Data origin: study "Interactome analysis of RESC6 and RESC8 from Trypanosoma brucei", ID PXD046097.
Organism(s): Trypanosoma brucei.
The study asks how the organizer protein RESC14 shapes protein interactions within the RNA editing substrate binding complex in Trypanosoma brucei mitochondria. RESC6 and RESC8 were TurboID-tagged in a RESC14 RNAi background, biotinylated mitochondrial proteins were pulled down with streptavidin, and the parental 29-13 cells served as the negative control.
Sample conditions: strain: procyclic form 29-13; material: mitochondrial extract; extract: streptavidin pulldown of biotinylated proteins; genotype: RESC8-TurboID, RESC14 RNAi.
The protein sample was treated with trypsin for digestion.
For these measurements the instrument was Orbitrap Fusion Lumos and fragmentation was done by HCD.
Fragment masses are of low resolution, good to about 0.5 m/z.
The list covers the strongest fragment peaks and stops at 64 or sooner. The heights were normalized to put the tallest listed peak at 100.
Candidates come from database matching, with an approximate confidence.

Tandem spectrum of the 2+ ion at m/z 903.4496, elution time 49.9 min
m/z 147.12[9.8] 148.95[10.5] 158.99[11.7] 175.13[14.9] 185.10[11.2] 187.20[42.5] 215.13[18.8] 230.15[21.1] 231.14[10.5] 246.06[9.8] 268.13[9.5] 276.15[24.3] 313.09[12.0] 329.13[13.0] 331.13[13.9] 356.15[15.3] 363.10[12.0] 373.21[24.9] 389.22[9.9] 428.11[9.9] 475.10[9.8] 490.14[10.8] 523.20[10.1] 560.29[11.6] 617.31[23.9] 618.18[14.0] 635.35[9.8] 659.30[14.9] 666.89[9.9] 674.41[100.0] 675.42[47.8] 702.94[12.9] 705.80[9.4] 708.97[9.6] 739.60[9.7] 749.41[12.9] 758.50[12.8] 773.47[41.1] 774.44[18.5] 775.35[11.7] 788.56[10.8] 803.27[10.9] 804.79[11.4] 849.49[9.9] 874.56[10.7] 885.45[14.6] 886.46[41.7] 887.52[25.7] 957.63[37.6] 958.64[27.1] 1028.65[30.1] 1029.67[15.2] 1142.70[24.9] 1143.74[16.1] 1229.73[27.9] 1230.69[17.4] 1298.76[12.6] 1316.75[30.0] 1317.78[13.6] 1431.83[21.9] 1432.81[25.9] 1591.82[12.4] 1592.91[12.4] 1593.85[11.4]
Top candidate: TLC[+57.0215]DSSNAALVGPFPTR [secure, 99%]
PTMs: carbamidomethylation on C3
Monoisotopic mass: 1804.8778 Da
Error: +3.8 ppm
Matched intensity: 65%
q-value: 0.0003
Protein: Adenosine transporter, putative (Tb09.160.5480, Q38EK0)
Location: 137-153
Residues whose order the peaks leave open: T1-L2, P13-F14
Peaks accounted for:
m/z 147.12[9.8][?] 148.95[10.5][?] 158.99[11.7][?] 175.13[14.9][y(1)+] 185.10[11.2][?] 187.20[42.5][a(2)+] 215.13[18.8][b(2)+] 230.15[21.1][?] 231.14[10.5][?] 246.06[9.8][?] 268.13[9.5][?] 276.15[24.3][y(2)+] 313.09[12.0][?] 329.13[13.0][?] 331.13[13.9][?] 356.15[15.3][y(3)-NH3+] 363.10[12.0][?] 373.21[24.9][y(3)+] 389.22[9.9][?] 428.11[9.9][?] 475.10[9.8][?] 490.14[10.8][b(4)+] 523.20[10.1][?] 560.29[11.6][b(5)-NH3+] 617.31[23.9][y(5)+] 618.18[14.0][?] 635.35[9.8][?] 659.30[14.9][?] 666.89[9.9][?] 674.41[100.0][y(6)+] 675.42[47.8][y(6)+ 13C] 702.94[12.9][?] 705.80[9.4][?] 708.97[9.6][?] 739.60[9.7][?] 749.41[12.9][?] 758.50[12.8][?] 773.47[41.1][y(7)+] 774.44[18.5][y(7)+ 13C] 775.35[11.7][?] 788.56[10.8][?] 803.27[10.9][?] 804.79[11.4][?] 849.49[9.9][b(8)+] 874.56[10.7][?] 885.45[14.6][?] 886.46[41.7][y(8)+] 887.52[25.7][y(8)+ 13C] 957.63[37.6][y(9)+] 958.64[27.1][y(9)+ 13C] 1028.65[30.1][y(10)+] 1029.67[15.2][y(10)+ 13C] 1142.70[24.9][y(11)+] 1143.74[16.1][y(11)+ 13C] 1229.73[27.9][y(12)+] 1230.69[17.4][y(12)+ 13C] 1298.76[12.6][y(13)-H2O+] 1316.75[30.0][y(13)+] 1317.78[13.6][y(13)+ 13C] 1431.83[21.9][y(14)+] 1432.81[25.9][?] 1591.82[12.4][y(15)+] 1592.91[12.4][y(15)+ 13C] 1593.85[11.4][?]